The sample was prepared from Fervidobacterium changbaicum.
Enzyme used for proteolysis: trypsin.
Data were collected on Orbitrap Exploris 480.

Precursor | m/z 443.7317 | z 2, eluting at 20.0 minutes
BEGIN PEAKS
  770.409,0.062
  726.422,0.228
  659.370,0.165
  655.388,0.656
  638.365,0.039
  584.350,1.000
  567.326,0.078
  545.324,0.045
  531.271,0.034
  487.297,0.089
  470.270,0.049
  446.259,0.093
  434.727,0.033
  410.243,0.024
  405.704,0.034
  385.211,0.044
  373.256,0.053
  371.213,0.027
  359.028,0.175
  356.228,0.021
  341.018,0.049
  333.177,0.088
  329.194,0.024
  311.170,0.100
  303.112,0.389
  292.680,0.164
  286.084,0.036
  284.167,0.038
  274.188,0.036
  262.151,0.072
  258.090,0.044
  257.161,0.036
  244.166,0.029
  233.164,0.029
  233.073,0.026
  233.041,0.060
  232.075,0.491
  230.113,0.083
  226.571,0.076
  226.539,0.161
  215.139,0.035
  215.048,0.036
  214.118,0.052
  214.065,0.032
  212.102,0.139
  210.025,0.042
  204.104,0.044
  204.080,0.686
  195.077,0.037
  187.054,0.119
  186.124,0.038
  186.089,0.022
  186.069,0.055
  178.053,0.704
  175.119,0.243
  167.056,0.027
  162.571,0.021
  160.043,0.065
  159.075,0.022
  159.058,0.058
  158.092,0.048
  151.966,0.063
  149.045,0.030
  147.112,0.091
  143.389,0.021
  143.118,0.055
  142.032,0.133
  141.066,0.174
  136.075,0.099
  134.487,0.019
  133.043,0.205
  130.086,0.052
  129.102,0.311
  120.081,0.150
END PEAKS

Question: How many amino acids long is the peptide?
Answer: 8 residues.

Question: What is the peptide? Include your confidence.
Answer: C(+57.02)AAPNVVR
Estimated confidence: 99%

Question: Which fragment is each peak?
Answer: 133.043 [a1]; 158.092 [y1-NH3]; 175.119 [y1]; 186.124 [int. NV-CO]; 204.080 [a2]; 212.102 [int. PN]; 214.065 [b2-H2O]; 214.118 [int. NV]; 232.075 [b2]; 257.161 [y2-NH3]; 274.188 [y2]; 284.167 [y5-NH3 2+]; 292.680 [y5 2+]; 303.112 [b3]; 311.170 [int. PNV]; 356.228 [y3-NH3]; 373.256 [y3]; 434.727 [prec-H2O 2+]; 470.270 [y4-NH3]; 487.297 [y4]; 567.326 [y5-NH3]; 584.350 [y5]; 638.365 [y6-NH3]; 655.388 [y6]; 726.422 [y7]

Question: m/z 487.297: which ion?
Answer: At m/z 487.297 the ion is y4, which denotes the last 4 residues (NVVR), charge 1+.

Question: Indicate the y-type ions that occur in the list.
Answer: y1, y2, y3, y4, y5, y6 and y7.